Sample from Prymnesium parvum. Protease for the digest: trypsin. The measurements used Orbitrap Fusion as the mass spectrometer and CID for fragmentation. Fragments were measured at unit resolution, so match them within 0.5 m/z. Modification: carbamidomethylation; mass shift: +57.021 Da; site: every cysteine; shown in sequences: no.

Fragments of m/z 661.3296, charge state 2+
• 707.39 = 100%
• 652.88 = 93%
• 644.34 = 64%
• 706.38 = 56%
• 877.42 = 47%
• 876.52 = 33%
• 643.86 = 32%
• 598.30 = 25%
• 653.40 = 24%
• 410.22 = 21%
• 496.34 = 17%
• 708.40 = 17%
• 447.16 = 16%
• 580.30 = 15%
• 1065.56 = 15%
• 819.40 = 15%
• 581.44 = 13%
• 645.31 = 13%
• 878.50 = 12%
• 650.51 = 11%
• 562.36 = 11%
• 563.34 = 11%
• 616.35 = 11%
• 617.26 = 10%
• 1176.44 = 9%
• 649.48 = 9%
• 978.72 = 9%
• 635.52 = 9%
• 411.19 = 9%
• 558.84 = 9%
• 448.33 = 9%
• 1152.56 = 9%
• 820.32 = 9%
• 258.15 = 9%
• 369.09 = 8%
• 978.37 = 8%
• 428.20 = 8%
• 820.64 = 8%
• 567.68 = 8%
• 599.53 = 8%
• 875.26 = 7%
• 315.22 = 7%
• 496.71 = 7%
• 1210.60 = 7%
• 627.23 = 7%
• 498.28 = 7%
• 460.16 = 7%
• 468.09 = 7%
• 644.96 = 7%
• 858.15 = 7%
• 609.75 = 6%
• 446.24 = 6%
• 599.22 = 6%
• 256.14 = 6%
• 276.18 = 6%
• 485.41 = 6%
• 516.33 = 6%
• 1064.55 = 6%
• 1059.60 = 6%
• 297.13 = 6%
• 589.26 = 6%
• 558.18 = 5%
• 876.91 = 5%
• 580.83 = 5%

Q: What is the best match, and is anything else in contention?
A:
* IGSSTGLGSDSNVK [99%]

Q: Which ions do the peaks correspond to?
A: 447.16 = y4; 562.36 = y5; 649.48 = y6; 706.38 = y7; 819.40 = y8; 410.22 = y8 2+; 876.52 = y9; 1064.55 = y11; 258.15 = b3; 446.24 = b5; 616.35 = b7; 428.20 = b5-H2O; 598.30 = b7-H2O; 1059.60 = b12-NH3; 599.22 = b7-H2O 13C; 820.32 = y8 13C